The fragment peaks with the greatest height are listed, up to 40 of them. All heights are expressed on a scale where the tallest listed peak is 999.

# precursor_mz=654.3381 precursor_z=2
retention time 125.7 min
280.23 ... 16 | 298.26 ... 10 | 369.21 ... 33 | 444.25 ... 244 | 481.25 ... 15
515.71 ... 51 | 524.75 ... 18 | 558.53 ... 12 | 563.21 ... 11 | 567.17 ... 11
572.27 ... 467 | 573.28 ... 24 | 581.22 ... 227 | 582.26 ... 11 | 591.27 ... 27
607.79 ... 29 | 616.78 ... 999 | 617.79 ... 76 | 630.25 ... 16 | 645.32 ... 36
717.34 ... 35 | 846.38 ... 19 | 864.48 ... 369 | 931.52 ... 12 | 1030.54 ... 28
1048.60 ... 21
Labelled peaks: 591.27 [y6], 864.48 [y9], 717.34 [b5], 1048.60 [b8], 1030.54 [b8-H2O], 444.25 [y5 or b2], 645.32 [parent-H2O++]
Putative IDs:
1. (+229.16)-VDDASFPSLAG, firm
Mods: a TMT 6/10/11-plex tag on the N-terminus
Formula: C55[13C]4H91N12[15N]O20
Monoisotopic mass: 1306.6608 Da
Precursor mass error: +0.7 ppm
Bond coverage: 3 of 10
Protein: Hyaluronan/mRNA-binding protein domain-containing protein (PAPYR_10430, A0ABQ8U5Z8)
Location: 282-292
Protein's organism: Paratrimastix pyriformis
Order not fixed by the main ion series: V1-D2, D3-S5, F6-S8, L9-G11

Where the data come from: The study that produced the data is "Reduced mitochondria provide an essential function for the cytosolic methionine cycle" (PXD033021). Derived from Paratrimastix pyriformis. Sample details: material: cells; tmt channels: differential centrifugation subcellular fractions (LOPIT). Digestion was done with trypsin. Fragmentation: CID; instrument: Orbitrap Fusion. The fragment scans are low resolution (about ±0.5 m/z).